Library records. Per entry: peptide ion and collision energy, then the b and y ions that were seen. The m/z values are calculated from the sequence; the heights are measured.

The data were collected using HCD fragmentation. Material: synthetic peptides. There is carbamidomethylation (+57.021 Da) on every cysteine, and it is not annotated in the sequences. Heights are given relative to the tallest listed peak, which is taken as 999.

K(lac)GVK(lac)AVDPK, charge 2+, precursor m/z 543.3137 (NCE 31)
147.11[120] <y1>;
244.17[999] <y2>;
258.14[95] <b2>;
357.21[226] <b3>;
359.19[46] <y3>;
414.74[1] <y7++>;
443.26[19] <y8++>;
458.26[23] <y4>;
529.30[67] <y5>;
557.33[114] <b4>;
628.37[64] <b5>;
727.43[32] <b6>;
729.41[68] <y6>;
842.46[177] <b7>;
885.50[88] <y8>

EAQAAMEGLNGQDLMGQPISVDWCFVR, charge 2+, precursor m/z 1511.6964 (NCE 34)
175.12[155] <y1>;
201.09[24] <b2>;
274.19[58] <y2>;
329.15[75] <b3>;
400.18[76] <b4>;
421.26[80] <y3>;
471.22[97] <b5>;
581.29[83] <y4>;
602.26[63] <b6>;
731.30[27] <b7>;
767.37[582] <y5>;
788.32[57] <b8>;
882.39[293] <y6>;
901.41[33] <b9>;
981.46[113] <y7>;
1015.45[31] <b10>;
1068.49[458] <y8>;
1181.58[35] <y9>;
1278.63[999] <y10>;
1406.69[74] <y11>;
1463.71[311] <y12>;
1594.75[195] <y13>;
1707.83[94] <y14>;
1822.86[70] <y15>

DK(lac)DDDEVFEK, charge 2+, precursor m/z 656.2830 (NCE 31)
147.11[926] <y1>;
276.16[412] <y2>;
316.15[744] <b2>;
331.12[13] <b5++>;
423.22[793] <y3>;
431.18[230] <b3>;
522.29[163] <y4>;
546.20[145] <b4>;
583.23[96] <b9++>;
598.77[102] <y9++>;
651.33[201] <y5>;
661.23[53] <b5>;
766.36[295] <y6>;
790.27[23] <b6>;
881.39[383] <y7>;
889.34[5] <b7>;
996.42[999] <y8>

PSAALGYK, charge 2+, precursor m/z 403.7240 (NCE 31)
147.11[306] <y1>;
185.09[228] <b2>;
256.13[71] <b3>;
276.16[20] <y5++>;
310.18[89] <y2>;
327.17[113] <b4>;
355.20[12] <y7++>;
367.20[197] <y3>;
440.25[20] <b5>;
480.28[144] <y4>;
497.27[17] <b6>;
551.32[124] <y5>;
622.36[325] <y6>;
660.34[21] <b7>;
709.39[999] <y7>

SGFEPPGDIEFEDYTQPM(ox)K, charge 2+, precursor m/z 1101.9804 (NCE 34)
145.06[32] <b2>;
147.11[103] <y1>;
292.13[287] <b3>;
294.15[113] <y2>;
391.20[999] <y3>;
421.17[79] <b4>;
518.22[33] <b5>;
519.26[33] <y4>;
615.28[21] <b6>;
620.31[63] <y5>;
783.37[69] <y6>;
843.37[58] <y14++>;
891.90[402] <y15++>;
898.40[70] <y7>;
900.41[36] <b9>;
1027.44[59] <y8>;
1029.45[18] <b10>;
1174.51[72] <y9>;
1176.52[24] <b11>;
1303.55[82] <y10>;
1305.56[31] <b12>;
1416.64[56] <y11>;
1588.68[28] <y13>;
1685.74[74] <y14>;
1782.79[34] <y15>

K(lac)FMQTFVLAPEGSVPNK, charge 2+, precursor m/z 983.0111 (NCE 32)
147.11[55] <y1>;
261.16[94] <y2>;
348.19[632] <b2>;
358.21[999] <y3>;
457.28[92] <y4>;
479.23[323] <b3>;
544.31[54] <y5>;
601.33[149] <y6>;
607.29[112] <b4>;
618.33[3] <b10++>;
708.34[94] <b5>;
730.37[17] <y7>;
754.88[6] <b13++>;
804.41[3] <b14++>;
809.42[44] <y15++>;
827.43[627] <y8>;
855.41[40] <b6>;
898.46[381] <y9>;
954.48[28] <b7>;
1011.55[278] <y10>;
1067.56[26] <b8>;
1110.62[141] <y11>;
1138.60[18] <b9>;
1235.65[1] <b10>;
1257.68[116] <y12>;
1358.73[119] <y13>;
1421.71[6] <b12>;
1486.79[41] <y14>;
1617.83[35] <y15>;
1764.90[4] <y16>

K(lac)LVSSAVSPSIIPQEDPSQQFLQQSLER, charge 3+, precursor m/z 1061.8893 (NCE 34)
175.12[565] <y1>;
304.16[110] <y2>;
314.21[295] <b2>;
413.28[334] <b3>;
417.25[148] <y3>;
500.31[144] <b4>;
504.28[311] <y4>;
632.34[317] <y5>;
658.38[244] <b6>;
757.45[259] <b7>;
760.39[511] <y6>;
844.48[171] <b8>;
873.48[310] <y7>;
965.47[390] <y16++>;
1020.55[430] <y8>;
1148.61[316] <y9>;
1276.66[106] <y10>;
1276.67[106] <b23++>;
1363.70[140] <y11>;
1460.75[999] <y12>;
1575.78[230] <y13>;
1704.82[166] <y14>;
1929.93[342] <y16>

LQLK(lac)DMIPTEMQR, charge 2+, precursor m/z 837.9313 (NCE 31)
175.12[77] <y1>;
242.15[643] <b2>;
303.18[54] <y2>;
355.23[178] <b3>;
381.18[81] <y6++>;
401.21[6] <b6++>;
434.22[136] <y3>;
503.25[86] <y8++>;
555.35[43] <b4>;
563.26[61] <y4>;
664.31[44] <y5>;
761.36[999] <y6>;
801.42[61] <b6>;
874.45[171] <y7>;
914.50[43] <b7>;
1005.49[152] <y8>;
1120.51[361] <y9>;
1320.63[211] <y10>;
1433.71[156] <y11>;
1500.74[13] <b12>

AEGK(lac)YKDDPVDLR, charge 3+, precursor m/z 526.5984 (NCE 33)
175.12[153] <y1>;
201.09[242] <b2>;
258.11[19] <b3>;
288.20[999] <y2>;
300.18[137] <y5++>;
403.23[207] <y3>;
458.22[25] <b4>;
479.25[60] <y8++>;
502.30[92] <y4>;
560.79[71] <y9++>;
599.35[684] <y5>;
660.84[46] <y10++>;
689.35[376] <y11++>;
714.38[101] <y6>;
753.88[88] <y12++>;
829.41[217] <y7>;
864.41[28] <b7>;
957.50[103] <y8>;
979.44[67] <b8>;
1120.56[160] <y9>

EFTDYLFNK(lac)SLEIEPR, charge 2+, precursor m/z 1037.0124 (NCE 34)
175.12[232] <y1>;
272.17[999] <y2>;
277.12[142] <b2>;
401.21[244] <y3>;
493.19[97] <b4>;
514.30[171] <y4>;
643.34[176] <y5>;
656.26[66] <b5>;
756.43[108] <y6>;
769.34[51] <b6>;
843.46[455] <y7>;
1043.57[323] <y8>;
1157.62[546] <y9>;
1304.68[825] <y10>;
1417.77[355] <y11>;
1580.83[78] <y12>;
1695.86[62] <y13>

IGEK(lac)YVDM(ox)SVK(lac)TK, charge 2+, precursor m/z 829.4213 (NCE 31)
147.11[256] <y1>;
171.11[517] <b2>;
248.16[535] <y2>;
300.16[184] <b3>;
448.28[586] <y3>;
500.27[459] <b4>;
547.34[166] <y4>;
634.38[430] <y5>;
663.33[251] <b5>;
679.85[58] <y10++>;
762.40[85] <b6>;
781.41[307] <y6>;
877.43[92] <b7>;
896.44[688] <y7>;
995.51[651] <y8>;
1111.50[137] <b9>;
1158.57[999] <y9>;
1358.69[177] <y10>;
1410.68[42] <b11>